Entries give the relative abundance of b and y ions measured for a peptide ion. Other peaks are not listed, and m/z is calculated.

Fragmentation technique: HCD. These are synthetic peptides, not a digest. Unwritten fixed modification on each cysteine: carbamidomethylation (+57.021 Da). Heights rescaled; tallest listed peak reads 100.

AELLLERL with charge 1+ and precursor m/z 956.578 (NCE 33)
201.09, 23 [b2]
288.20, 50 [y2]
314.17, 100 [b3]
417.25, 7 [y3]
427.26, 67 [b4]
530.33, 7 [y4]
540.34, 23 [b5]
643.41, 23 [y5]
669.38, 7 [b6]
756.50, 97 [y6]
825.48, 43 [b7]

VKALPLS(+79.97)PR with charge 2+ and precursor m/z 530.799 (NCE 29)
175.12, 3 [y1]
228.17, 42 [b2]
272.17, 57 [y2]
299.21, 19 [b3]
325.16, 2 [y5^2+]
412.29, 23 [b4]
439.17, 4 [y3]
481.27, 36 [y8^2+]
552.25, 2 [y4]
649.31, 100 [y5]
762.39, 23 [y6]
833.43, 89 [y7]
961.52, 1 [y8]

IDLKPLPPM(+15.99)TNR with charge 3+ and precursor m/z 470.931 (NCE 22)
175.12, 3 [y1]
229.12, 26 [b2]
317.65, 7 [y5^2+]
340.72, 5 [b6^2+]
342.20, 3 [b3]
366.18, 88 [y6^2+]
389.25, 34 [b7^2+]
390.21, 13 [y3]
437.77, 5 [b8^2+]
511.29, 1 [b9^2+]
535.29, 15 [y9^2+]
537.24, 14 [y4]
567.35, 8 [b5]
591.84, 41 [y10^2+]
634.30, 100 [y5]
649.35, 75 [y11^2+]
680.43, 61 [b6]
731.35, 14 [y6]
777.49, 2 [b7]
844.43, 1 [y7]
941.49, 20 [y8]

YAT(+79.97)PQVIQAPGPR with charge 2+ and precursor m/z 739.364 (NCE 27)
175.12, 2 [y1]
235.11, 11 [b2]
272.17, 17 [y2]
329.19, 2 [y3]
416.12, 62 [b3]
426.25, 35 [y4]
483.28, 2 [y9^2+]
497.28, 27 [y5]
531.81, 94 [y10^2+]
622.31, 7 [y11^2+]
625.34, 38 [y6]
641.23, 8 [b5]
738.43, 77 [y7]
740.30, 9 [b6]
837.49, 48 [y8]
853.39, 2 [b7]
965.55, 14 [y9]
981.44, 2 [b8]
1052.48, 5 [b9]
1062.61, 100 [y10]

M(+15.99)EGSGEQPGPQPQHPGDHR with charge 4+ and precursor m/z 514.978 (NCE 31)
175.12, 17 [y1]
277.09, 20 [b2]
291.14, 18 [y5^2+]
312.18, 100 [y2]
334.11, 10 [b3]
359.67, 6 [y6^2+]
390.19, 14 [y10^3+]
409.20, 4 [y11^3+]
421.14, 13 [b4]
441.55, 45 [y12^3+]
472.23, 53 [y8^2+]
478.16, 22 [b5]
484.23, 8 [y4]
527.25, 5 [y14^3+]
575.27, 2 [y16^3+]
581.28, 45 [y5]
584.78, 30 [y10^2+]
607.20, 33 [b6]
613.29, 36 [y11^2+]
628.26, 2 [b18^3+]
661.82, 96 [y12^2+]
718.34, 12 [y6]
735.26, 18 [b7]
846.40, 3 [y7]
943.45, 45 [y8]